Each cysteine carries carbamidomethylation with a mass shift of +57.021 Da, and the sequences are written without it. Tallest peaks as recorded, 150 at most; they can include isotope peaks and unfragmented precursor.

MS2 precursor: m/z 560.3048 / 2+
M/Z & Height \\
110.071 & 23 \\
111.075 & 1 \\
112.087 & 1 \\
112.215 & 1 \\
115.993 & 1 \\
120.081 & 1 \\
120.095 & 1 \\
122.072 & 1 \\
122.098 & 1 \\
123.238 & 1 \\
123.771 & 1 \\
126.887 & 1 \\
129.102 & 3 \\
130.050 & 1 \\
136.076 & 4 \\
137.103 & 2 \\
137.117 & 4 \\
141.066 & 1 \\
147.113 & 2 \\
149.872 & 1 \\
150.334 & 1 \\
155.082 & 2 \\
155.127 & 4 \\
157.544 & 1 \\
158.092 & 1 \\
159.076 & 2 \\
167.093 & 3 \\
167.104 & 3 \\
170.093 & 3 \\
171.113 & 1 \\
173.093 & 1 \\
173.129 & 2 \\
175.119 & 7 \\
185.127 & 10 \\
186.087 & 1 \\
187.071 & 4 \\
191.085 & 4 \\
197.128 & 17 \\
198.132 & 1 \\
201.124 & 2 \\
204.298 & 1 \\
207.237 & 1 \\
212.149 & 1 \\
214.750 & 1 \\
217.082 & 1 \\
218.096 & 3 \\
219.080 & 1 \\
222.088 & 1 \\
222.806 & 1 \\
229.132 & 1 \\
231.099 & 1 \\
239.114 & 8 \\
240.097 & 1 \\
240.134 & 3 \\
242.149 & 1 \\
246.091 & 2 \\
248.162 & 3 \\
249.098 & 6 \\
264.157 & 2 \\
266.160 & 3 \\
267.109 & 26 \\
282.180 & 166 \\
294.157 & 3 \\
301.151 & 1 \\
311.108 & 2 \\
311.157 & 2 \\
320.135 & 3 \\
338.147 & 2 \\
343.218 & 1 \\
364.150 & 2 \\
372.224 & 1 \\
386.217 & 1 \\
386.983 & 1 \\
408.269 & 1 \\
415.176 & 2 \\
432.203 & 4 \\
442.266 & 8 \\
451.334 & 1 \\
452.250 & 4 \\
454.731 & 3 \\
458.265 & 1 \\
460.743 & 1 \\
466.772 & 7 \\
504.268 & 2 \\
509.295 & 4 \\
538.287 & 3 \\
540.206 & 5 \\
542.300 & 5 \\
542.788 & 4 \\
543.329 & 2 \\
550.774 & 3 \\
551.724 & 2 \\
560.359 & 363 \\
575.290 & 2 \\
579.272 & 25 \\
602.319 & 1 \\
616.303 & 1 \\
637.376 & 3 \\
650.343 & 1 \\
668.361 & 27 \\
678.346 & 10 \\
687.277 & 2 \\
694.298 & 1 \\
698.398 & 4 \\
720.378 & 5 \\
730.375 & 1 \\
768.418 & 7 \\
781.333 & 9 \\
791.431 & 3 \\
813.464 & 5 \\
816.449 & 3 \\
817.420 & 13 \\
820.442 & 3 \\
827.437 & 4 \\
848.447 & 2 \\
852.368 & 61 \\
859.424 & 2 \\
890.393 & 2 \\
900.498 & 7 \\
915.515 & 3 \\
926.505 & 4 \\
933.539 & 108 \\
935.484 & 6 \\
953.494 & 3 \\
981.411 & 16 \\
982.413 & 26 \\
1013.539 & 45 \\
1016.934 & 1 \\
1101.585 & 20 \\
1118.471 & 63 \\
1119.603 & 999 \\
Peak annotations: 185.127 = y1 | 442.266 = y4 | 668.361 = y6 | 933.539 = y8 | 187.071 = b2 | 452.250 = b4 | 678.346 = b6 | 791.431 = b7 | 848.447 = b8 | 935.484 = b9 | 650.343 = y6-H2O | 816.449 = y7-H2O | 915.515 = y8-H2O | 458.265 = y8-H2O++ | 159.076 = a2 | 1119.603 = p
Call: GEVR(+10.01)PELGSR(+10.01), probability 0.60

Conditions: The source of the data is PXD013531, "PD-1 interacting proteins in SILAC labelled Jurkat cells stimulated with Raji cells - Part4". Source organism: Homo sapiens. Sample conditions: strain: Jurkat T cells with heavy-labelled Raji B cells; material: PD-1-OST affinity-purified complexes from cell lysate; extract: Strep-Tactin affinity purification. Protease used: trypsin. MS used: Orbitrap Fusion Lumos. Processing: isotope clusters collapsed and converted to charge 1; other peaks left as measured.